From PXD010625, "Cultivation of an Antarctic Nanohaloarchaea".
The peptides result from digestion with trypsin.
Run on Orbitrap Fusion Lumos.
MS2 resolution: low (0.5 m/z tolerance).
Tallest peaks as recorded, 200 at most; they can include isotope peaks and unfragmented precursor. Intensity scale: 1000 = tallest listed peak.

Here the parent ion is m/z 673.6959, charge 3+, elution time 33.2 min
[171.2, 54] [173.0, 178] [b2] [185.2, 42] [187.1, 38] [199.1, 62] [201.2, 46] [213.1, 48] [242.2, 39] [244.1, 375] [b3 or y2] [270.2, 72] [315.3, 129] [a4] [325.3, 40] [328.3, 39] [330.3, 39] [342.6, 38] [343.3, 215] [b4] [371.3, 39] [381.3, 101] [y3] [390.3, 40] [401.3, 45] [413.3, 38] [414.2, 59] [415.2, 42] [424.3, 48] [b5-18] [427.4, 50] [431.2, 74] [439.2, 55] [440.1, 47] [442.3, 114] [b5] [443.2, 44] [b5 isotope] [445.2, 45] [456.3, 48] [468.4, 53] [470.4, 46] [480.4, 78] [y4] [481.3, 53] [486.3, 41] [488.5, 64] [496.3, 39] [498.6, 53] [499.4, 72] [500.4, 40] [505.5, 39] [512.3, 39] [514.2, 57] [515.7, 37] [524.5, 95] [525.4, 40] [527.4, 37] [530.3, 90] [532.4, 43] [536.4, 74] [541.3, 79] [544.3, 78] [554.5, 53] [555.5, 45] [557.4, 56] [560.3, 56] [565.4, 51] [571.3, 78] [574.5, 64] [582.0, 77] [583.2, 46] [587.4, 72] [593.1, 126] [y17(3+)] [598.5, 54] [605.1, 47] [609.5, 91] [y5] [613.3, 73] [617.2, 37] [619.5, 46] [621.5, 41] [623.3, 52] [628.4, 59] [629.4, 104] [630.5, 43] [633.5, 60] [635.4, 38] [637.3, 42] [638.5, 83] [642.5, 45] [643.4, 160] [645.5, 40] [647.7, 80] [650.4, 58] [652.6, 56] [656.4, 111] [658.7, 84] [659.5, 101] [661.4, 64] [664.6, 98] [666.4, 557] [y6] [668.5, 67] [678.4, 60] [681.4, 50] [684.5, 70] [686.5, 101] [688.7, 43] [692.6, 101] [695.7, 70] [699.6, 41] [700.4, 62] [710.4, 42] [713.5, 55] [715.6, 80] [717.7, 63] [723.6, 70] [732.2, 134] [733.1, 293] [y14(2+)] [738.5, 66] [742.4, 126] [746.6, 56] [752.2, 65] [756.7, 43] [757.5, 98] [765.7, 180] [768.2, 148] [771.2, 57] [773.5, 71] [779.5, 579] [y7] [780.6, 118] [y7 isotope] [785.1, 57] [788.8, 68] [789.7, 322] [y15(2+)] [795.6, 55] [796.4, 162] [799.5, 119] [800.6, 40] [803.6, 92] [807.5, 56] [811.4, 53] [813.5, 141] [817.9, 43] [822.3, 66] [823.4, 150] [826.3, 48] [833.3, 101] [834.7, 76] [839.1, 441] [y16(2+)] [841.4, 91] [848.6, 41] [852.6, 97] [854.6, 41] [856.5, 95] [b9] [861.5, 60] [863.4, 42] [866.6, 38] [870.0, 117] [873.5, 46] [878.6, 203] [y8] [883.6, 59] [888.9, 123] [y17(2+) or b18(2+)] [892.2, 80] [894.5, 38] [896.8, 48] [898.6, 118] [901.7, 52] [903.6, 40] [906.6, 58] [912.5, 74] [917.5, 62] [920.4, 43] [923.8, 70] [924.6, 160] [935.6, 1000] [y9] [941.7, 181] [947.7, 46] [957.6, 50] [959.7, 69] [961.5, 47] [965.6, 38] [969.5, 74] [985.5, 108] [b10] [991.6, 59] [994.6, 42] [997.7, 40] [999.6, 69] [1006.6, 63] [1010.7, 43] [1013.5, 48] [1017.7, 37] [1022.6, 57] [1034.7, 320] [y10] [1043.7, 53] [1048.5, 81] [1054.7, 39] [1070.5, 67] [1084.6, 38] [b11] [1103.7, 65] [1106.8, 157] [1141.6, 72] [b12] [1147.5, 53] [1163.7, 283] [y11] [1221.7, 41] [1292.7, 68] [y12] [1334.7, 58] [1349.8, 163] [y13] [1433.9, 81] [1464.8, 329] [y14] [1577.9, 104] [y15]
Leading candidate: TAAVVIDGEEVGVIGEVHPK
Confidence: 0.99
Also possible: nothing close
Mods: none | Calculated mass: 2018.0684 Da | Error: -1.3 ppm | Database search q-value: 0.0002 | Measured neutral mass: 2018.066 Da | Order not fixed by the main ion series: T1-A2, H18-K20